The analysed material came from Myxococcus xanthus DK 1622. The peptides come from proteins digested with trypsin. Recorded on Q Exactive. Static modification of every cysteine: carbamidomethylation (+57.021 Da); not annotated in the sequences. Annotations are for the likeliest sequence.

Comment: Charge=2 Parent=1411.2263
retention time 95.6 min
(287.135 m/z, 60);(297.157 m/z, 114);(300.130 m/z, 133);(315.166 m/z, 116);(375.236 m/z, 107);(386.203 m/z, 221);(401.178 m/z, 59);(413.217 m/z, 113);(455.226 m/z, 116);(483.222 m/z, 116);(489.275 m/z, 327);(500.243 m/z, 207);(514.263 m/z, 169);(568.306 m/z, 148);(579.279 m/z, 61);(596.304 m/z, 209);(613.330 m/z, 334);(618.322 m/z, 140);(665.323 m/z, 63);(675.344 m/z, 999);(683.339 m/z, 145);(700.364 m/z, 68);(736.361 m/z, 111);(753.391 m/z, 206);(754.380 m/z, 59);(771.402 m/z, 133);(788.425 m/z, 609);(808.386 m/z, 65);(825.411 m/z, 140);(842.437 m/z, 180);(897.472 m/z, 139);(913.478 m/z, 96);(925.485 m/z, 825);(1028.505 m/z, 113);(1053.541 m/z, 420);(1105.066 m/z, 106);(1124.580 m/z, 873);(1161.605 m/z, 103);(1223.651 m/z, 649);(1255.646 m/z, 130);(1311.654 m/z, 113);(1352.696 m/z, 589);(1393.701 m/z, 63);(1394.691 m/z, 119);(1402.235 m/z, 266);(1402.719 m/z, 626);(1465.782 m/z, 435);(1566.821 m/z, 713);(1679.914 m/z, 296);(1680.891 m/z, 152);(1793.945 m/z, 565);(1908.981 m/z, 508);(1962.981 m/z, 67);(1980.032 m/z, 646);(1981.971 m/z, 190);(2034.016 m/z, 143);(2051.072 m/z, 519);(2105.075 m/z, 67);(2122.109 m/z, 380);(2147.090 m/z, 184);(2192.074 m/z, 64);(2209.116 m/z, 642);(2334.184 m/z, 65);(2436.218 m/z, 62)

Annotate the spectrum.
mz,ion
287.135,int TNA
297.157,b3-H2O
300.130,int NAN
315.166,b3
375.236,y3
386.203,b4
401.178,int TNAN
413.217,int NANL
483.222,b5-NH3
489.275,y4
500.243,b5
596.304,b6-NH3
613.330,b6
618.322,y5
675.344,y6
683.339,b7-NH3
700.364,b7
753.391,b8-H2O
754.380,b8-NH3
771.402,b8
788.425,y7
825.411,b9-NH3
842.437,b9
897.472,y16++
913.478,b10
925.485,y8
1028.505,b11
1053.541,y9
1105.066,y21++
1124.580,y10
1161.605,y22++
1223.651,y11
1255.646,b13
1352.696,y12
1402.235,p-H2O++
1402.719,p-NH3++
1465.782,y13
1566.821,y14
1679.914,y15
1793.945,y16
1908.981,y17
1962.981,y18-NH3
1980.032,y18
2034.016,b20
2051.072,y19
2105.075,y20-NH3
2122.109,y20
2147.090,b21
2192.074,y21-NH3
2209.116,y21
2436.218,y23

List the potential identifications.
VTNANLSAAADNLTLEVAQHLGENTVR - secure, 99%

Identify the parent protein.
ATP synthase subunit beta (atpD, Q1CX36), residues 37 to 63.